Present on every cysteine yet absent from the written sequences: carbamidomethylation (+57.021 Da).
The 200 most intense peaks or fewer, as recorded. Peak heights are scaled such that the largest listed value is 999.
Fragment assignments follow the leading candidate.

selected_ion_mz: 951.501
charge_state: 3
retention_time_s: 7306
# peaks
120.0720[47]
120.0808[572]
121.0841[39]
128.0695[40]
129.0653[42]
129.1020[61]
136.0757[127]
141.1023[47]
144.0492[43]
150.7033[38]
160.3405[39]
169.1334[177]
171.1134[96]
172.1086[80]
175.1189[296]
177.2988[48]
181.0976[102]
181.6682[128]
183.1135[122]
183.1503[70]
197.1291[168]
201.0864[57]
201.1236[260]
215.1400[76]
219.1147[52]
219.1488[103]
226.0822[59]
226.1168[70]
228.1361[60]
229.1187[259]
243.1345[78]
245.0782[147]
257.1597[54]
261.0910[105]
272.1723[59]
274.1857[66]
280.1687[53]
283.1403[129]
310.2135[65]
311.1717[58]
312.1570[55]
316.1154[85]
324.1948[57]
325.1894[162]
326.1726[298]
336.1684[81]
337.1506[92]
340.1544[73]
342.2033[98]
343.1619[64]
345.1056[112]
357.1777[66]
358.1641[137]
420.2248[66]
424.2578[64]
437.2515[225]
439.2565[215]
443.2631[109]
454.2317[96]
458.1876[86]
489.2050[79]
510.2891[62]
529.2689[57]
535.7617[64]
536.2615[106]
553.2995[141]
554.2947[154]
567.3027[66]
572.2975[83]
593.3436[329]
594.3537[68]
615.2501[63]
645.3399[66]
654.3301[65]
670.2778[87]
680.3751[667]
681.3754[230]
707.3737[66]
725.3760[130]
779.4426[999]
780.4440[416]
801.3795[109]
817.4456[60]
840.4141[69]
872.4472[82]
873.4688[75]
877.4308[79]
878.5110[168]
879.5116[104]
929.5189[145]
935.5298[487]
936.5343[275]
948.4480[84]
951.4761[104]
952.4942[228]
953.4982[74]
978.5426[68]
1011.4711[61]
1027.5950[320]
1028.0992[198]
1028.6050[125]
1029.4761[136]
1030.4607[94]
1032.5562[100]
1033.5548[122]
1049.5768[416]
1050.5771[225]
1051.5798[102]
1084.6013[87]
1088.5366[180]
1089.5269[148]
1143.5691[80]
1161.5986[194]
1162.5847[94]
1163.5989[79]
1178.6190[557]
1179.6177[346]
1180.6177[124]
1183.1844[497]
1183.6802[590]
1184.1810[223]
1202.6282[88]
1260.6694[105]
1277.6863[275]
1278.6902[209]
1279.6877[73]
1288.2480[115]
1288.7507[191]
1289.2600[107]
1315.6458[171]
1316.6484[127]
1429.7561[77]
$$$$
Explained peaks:
m/z 175.1189: y(1) +R
m/z 274.1857: y(2) +V
m/z 437.2515: y(3) +Y
m/z 593.3436: y(5) +GV
m/z 680.3751: y(6) +S
m/z 779.4426: y(7) +V
m/z 878.5110: y(8) +V
m/z 935.5298: y(9) +G
m/z 1049.5768: y(10) +N
m/z 1178.6190: y(11) +E
m/z 1277.6863: y(12) +V
m/z 129.0653: b(2) +AG
m/z 228.1361: b(3) +V
m/z 325.1894: b(4) +P
m/z 424.2578: b(5) +V
m/z 553.2995: b(6) +E
m/z 1315.6458: b(13)
m/z 257.1597: y(2)-NH3
m/z 420.2248: y(3)-NH3
m/z 1032.5562: y(10)-NH3
m/z 1161.5986: y(11)-NH3
m/z 1260.6694: y(12)-NH3
m/z 169.1334: int(VP-CO)
m/z 197.1291: int(VP)
m/z 201.1236: int(VE-CO)
m/z 215.1400: int(EL-CO)
m/z 219.1147: int(AF)
m/z 229.1187: int(VE)
m/z 243.1345: int(EL)
m/z 324.1948: int(VEL-H2O)
m/z 326.1726: int(PVE)
m/z 342.2033: int(VEL)
m/z 343.1619: int(VEN)
m/z 357.1777: int(ELN)
m/z 439.2565: int(PVEL)
m/z 120.0808: F immonium
m/z 136.0757: Y immonium
m/z 121.0841: F immonium M+1
m/z 681.3754: y(6) M+1
m/z 780.4440: y(7) M+1
m/z 879.5116: y(8) M+1
m/z 936.5343: y(9) M+1
m/z 1033.5548: y(10)-NH3 M+1
m/z 1050.5771: y(10) M+1
m/z 1051.5798: y(10) M+2
m/z 1179.6177: y(11) M+1
m/z 1180.6177: y(11) M+2
m/z 1278.6902: y(12) M+1
m/z 1279.6877: y(12) M+2
m/z 1316.6484: b(13) M+1
Sequence: AGVPVELNTAFTDLFVENGVVSGVYVR [99%]
Modified residues: none | Elemental formula: C130H202N32O40 | Share of listed intensity explained: 55% | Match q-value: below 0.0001 | Observed mass: 2851.481 Da | Order taken from the database: A1-G2, L7-D13, L14-F15, G23-V24

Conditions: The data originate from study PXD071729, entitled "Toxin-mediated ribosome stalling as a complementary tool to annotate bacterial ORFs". Organism: Mycobacterium tuberculosis H37Rv. For digestion, trypsin was used. These spectra were measured on Orbitrap Eclipse.